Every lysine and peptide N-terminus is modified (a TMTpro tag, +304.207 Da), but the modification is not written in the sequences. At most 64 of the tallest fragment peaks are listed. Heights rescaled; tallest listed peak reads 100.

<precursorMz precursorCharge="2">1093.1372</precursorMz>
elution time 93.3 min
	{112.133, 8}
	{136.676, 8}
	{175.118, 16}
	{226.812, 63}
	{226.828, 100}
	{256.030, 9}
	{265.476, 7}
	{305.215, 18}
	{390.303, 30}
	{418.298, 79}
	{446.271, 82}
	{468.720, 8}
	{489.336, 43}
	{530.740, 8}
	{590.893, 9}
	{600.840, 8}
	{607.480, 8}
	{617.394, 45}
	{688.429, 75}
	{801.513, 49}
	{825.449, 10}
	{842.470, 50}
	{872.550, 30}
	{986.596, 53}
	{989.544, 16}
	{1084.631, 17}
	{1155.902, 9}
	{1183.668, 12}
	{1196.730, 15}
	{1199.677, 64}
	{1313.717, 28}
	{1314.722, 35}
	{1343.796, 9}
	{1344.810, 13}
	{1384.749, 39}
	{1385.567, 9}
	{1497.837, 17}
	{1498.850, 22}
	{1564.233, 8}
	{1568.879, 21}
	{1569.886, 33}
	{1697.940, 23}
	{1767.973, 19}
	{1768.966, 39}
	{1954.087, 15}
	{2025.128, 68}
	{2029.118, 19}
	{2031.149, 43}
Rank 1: LAQALANPLFPALDSALR
Estimated probability: 0.99
Elemental formula: C94[13C]7H166N24[15N]2O27; Precursor mass error: +0.3 ppm; Explained intensity: 69%; Cleavages seen: 11 of 17; Precursor neutral mass: 2184.260 Da; Order not shown by the fragments: P8-L9, P11-D14, S15-L17
Explained peaks:
175.118 y1+ +R
446.271 y4+ +SAL
842.470 y8+
989.544 y9+ +F
1199.677 y11+ +PL
1313.717 y12+ +N
1384.749 y13+ +A
1497.837 y14+ +L
1568.879 y15+ +A
1767.973 y17+ +AQ
418.298 b1+ +L
489.336 b2+ +A
617.394 b3+ +Q
688.429 b4+ +A
801.513 b5+ +L
872.550 b6+ +A
986.596 b7+ +N
1196.730 b9+ +PL
1343.796 b10+ +F
825.449 y8-NH3+
390.303 a1+
1084.631 precursor-NH3++
305.215 intact tag
1314.722 y12+ 13C
1344.810 b10+ 13C
1498.850 y14+ 13C
1569.886 y15+ 13C
1768.966 y17+ 13C

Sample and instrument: The peptides result from digestion with trypsin. Measurements were performed with Orbitrap Fusion Lumos as the instrument.